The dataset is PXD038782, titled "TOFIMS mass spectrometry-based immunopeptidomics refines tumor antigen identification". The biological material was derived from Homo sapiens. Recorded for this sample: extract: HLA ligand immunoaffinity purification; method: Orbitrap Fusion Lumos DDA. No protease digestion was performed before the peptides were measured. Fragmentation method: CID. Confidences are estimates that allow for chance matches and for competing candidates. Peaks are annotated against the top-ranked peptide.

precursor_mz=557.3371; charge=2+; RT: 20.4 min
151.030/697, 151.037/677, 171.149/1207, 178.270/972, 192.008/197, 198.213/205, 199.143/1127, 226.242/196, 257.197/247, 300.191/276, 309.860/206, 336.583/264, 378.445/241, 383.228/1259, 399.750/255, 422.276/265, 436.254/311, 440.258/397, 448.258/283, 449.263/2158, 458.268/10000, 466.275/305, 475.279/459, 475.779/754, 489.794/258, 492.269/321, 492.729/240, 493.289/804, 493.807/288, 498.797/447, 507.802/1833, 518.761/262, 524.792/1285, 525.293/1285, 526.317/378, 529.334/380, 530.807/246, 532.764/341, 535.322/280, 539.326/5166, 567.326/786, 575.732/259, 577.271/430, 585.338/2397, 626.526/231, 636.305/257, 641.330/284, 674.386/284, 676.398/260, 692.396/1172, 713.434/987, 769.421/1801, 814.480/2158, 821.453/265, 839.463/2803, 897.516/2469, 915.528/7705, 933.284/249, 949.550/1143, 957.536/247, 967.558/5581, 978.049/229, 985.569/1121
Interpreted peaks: 171.15 a2, 199.14 b2, 257.20 y2-H2O, 300.19 b3, 383.23 b4-H2O, 422.28 y3, 449.26 y7-H2O++, 458.27 y7++, 475.28 b8-H2O++, 498.80 y8-H2O++, 507.80 y8++, 529.33 b5, 567.33 y4-H2O, 585.34 y4, 674.39 b6-H2O, 692.40 b6, 713.43 y5, 814.48 y6, 821.45 b7-H2O, 839.46 b7, 897.52 y7-H2O, 915.53 y7, 949.55 b8-H2O, 967.56 b8
Best hit: VVTTKYFKK
Posterior probability: 99%
Molecular formula: C54H88N12O13; Precursor error: +0.2 ppm; Matched intensity: 68%; Backbone bonds with an ion: 8 of 8; Protein: Monocarboxylate transporter 5 (SLC16A4, O15374); Measured neutral mass: 1112.660 Da